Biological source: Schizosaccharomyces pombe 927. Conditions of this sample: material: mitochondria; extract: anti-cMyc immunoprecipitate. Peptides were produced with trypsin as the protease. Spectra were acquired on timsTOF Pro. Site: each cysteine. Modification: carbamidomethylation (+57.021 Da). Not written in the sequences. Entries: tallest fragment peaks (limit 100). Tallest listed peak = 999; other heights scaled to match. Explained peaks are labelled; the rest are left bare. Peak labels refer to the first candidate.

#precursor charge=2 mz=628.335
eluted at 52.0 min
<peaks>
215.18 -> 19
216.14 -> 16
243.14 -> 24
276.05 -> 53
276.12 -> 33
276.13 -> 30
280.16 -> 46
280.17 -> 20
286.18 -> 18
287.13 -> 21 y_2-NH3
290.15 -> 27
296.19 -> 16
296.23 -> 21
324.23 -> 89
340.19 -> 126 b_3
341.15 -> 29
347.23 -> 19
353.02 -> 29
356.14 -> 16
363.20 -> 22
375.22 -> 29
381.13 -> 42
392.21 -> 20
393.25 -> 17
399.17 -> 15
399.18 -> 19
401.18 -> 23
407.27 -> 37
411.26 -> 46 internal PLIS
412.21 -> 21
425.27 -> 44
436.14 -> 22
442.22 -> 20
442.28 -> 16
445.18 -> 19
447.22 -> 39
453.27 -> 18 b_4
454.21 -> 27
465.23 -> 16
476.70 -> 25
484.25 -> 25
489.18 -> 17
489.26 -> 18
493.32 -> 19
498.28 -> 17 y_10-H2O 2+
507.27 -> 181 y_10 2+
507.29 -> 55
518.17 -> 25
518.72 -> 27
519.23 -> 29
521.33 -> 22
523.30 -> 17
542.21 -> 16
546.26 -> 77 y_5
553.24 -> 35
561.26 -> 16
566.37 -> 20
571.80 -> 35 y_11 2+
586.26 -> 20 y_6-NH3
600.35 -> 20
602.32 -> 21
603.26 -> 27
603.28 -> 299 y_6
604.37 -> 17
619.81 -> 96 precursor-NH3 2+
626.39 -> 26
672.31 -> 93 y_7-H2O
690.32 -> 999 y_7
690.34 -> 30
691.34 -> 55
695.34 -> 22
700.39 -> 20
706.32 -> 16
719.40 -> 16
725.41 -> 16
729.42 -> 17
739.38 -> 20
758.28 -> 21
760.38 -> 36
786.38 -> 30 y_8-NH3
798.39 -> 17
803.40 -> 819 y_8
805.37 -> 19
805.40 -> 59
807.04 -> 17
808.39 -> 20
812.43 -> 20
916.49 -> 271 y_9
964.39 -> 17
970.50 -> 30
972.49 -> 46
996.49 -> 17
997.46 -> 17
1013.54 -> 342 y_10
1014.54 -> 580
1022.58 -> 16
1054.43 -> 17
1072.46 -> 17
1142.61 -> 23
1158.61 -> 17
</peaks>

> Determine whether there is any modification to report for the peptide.
No modification to report.

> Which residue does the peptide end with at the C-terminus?
R (arginine).

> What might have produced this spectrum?
LEPLISGGGQER
How sure: 99%

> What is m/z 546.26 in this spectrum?
m/z: 546.26 | Ion: y_5 | Description: the last 5 residues (GGQER), charge 1+

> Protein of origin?
Probable cysteine desulfurase, mitochondrial (SPBC21D10.11c, O74351), residues 323 to 334.

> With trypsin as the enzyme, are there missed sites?
Missed cleavages: none.

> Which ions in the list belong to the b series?
b3 and b4.